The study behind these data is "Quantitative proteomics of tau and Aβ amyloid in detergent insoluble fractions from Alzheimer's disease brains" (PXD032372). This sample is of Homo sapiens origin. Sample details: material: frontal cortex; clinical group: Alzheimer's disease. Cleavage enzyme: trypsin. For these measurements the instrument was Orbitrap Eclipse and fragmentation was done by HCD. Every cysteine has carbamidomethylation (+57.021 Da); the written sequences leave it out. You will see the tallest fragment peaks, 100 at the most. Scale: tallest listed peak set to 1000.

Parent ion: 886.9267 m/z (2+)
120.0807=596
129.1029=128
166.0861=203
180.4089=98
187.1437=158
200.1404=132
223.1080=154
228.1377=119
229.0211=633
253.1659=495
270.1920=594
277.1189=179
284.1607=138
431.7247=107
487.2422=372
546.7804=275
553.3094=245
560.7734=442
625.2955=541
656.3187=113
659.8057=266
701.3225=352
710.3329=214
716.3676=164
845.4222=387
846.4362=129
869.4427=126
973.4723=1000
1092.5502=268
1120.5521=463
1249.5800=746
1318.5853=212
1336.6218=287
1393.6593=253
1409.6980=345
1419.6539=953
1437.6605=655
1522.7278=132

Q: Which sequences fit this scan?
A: IRPGEYEQFESTIGF
Assignment confidence: high, 99%
Competing matches: none

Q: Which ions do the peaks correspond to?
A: b8 = 973.4723, b12-H2O = 1419.6539, b10 = 1249.5800, b12 = 1437.6605, F immonium = 120.0807, b2 = 270.1920, b10 2+ = 625.2955, b2-NH3 = 253.1659, b9 = 1120.5521, b9 2+ = 560.7734, b7 = 845.4222, b8 2+ = 487.2422, b11 = 1336.6218, a9 = 1092.5502, b11-H2O 2+ = 659.8057, b5 = 553.3094, b12-H2O 2+ = 710.3329, y1 = 166.0861, int. FE = 277.1189, b6 = 716.3676, y2 = 223.1080

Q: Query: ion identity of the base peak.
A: You are looking at b8 at m/z 973.4723, which corresponds to the first 8 residues (IRPGEYEQ), charge 1+.